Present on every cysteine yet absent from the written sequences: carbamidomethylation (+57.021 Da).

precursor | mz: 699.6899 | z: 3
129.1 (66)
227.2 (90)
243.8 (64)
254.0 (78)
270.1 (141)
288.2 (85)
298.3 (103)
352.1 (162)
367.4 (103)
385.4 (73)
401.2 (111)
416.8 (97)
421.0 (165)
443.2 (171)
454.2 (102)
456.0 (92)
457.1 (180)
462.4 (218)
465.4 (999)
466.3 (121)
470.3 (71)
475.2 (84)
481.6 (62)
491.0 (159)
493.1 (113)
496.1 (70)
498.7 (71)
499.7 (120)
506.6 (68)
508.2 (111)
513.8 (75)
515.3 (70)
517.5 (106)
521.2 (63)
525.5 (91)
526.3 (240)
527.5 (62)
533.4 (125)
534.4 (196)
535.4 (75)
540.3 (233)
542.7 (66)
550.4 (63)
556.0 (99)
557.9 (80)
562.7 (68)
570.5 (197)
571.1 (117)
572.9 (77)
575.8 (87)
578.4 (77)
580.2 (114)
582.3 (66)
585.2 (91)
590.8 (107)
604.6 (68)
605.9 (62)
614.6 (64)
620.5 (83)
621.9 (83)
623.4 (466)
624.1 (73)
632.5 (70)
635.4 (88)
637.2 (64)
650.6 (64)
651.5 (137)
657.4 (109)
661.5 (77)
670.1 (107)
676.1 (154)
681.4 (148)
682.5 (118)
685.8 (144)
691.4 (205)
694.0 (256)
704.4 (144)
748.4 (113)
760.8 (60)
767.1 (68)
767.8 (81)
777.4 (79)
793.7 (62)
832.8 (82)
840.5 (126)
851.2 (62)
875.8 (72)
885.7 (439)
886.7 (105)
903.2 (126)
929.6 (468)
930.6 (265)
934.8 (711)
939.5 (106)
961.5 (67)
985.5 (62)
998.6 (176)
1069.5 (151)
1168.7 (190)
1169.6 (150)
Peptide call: AGTPAAEREDAVPEAVKTER (confidence 99%)
Elemental formula: C87H145N27O33; Cleavages seen: 8 of 19; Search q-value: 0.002; Protein match: tRNA-2-methylthio-N(6)-dimethylallyladenosine synthase (miaB, A9VYZ9); Position in protein: 342-361; Organism: Methylorubrum extorquens; Residues the ladder does not order: A1-G2, A5-D10, P13-A15, K17-R20
Identified fragments: [(533.4, "y4"), (632.5, "y5 +V"), (929.6, "y8 +PEA"), (465.4, "y8 2+"), (550.4, "y10 2+ +AV"), (885.7, "y16 2+"), (934.8, "y17 2+ +P"), (623.4, "y17 3+"), (657.4, "y18 3+ +T"), (129.1, "b2 +AG"), (998.6, "b10"), (499.7, "b10 2+"), (1069.5, "b11 +A"), (1168.7, "b12 +V"), (491.0, "b10-H2O 2+"), (585.2, "b12 2+ or y16-H2O 3+"), (694.0, "parent-H2O 3+"), (930.6, "y8 isotope"), (1169.6, "b12 isotope")]

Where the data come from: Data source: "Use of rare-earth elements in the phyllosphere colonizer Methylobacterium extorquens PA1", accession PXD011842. The biological source of the sample is Methylorubrum extorquens PA1. Conditions of this sample: strain: PA1; material: bacterial cells. Digestion of the proteins employed trypsin. These are HCD spectra acquired on Orbitrap Fusion. MS2 resolution: low (0.5 m/z tolerance).